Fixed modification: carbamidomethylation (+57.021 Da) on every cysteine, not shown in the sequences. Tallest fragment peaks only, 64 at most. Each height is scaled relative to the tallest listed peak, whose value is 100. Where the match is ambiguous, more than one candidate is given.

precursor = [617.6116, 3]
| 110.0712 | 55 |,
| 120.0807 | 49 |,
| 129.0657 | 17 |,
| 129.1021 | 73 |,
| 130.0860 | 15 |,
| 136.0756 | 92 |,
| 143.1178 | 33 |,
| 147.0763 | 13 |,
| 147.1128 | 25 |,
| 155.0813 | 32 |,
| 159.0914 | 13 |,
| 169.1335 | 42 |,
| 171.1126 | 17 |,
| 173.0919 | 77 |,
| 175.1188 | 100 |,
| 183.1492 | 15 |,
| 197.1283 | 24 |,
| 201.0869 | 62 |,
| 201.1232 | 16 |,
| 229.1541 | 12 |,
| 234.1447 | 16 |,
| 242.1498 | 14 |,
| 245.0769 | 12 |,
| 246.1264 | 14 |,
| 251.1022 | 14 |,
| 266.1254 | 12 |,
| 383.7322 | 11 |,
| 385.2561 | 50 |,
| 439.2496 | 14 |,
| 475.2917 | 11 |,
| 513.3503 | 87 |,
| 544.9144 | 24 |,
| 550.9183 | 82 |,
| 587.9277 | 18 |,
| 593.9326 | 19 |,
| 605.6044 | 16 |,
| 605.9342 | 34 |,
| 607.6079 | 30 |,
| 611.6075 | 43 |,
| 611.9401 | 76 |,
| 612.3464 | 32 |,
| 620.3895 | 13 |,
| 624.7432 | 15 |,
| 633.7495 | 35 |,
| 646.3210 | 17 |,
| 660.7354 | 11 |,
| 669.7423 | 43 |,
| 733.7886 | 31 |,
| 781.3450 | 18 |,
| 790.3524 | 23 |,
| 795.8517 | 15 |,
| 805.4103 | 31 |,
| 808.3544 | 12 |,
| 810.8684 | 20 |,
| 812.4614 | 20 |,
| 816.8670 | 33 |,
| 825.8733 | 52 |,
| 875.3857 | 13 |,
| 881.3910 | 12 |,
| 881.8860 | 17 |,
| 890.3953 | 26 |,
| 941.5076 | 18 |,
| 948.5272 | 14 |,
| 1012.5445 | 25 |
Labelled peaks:
175.1188,y1 +R
385.2561,y3 +PL
513.3503,y4 +K
790.3524,y12(2+)
825.8733,y13(2+) +A
550.9183,y13(3+)
890.3953,y14(2+) +E
593.9326,y14(3+)
201.0869,b2 +AE
733.7886,b12(2+)
781.3450,y12-18(2+)
816.8670,y13-18(2+)
881.3910,y14-18(2+)
881.8860,y14-17(2+)
173.0919,a2
611.6075,p-18(3+)
611.9401,p-17(3+)
120.0807,immonium F
159.0914,immonium W
Call: AEASWQFFMSDKPLR + a calcium ion in place of two protons (+37.947 Da) (site open)
Probability correct: 40%
Alternative assignments: other (60%)
Observed mass: 1849.813 Da

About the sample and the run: Sample species: Bos taurus. Experimental condition: material: rod outer segment membranes. Digestion protease: trypsin. Acquisition: HCD on Orbitrap Exploris 480.